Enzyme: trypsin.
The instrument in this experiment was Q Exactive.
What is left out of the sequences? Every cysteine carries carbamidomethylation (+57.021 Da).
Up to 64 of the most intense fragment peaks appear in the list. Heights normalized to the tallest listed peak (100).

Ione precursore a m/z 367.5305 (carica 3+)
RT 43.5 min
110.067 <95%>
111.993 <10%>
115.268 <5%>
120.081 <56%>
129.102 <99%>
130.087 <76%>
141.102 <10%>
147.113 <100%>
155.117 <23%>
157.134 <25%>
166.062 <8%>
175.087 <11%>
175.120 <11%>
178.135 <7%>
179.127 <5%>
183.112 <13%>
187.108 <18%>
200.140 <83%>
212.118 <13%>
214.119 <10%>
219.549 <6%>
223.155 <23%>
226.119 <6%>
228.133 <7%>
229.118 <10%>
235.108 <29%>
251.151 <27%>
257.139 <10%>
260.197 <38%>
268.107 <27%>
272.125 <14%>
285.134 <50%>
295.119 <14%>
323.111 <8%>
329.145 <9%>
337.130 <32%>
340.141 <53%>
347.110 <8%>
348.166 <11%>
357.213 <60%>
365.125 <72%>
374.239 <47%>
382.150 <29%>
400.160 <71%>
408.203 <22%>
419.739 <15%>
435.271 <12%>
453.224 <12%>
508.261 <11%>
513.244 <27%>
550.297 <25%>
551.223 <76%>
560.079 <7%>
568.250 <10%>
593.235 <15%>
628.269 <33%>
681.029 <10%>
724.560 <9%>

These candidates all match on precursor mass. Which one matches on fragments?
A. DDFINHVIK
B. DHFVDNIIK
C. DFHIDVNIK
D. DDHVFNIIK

Option C: DFHIDVNIK.

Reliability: very high
Fragment annotation:
147.11	y1
260.20	y2
374.24	y3
419.74	y7++
400.16	b3
513.24	b4
628.27	b5
129.10	y1-H2O
130.09	y1-NH3
357.21	y3-NH3
382.15	b3-H2O
235.11	a2
329.15	int. DVN
120.08	immonium F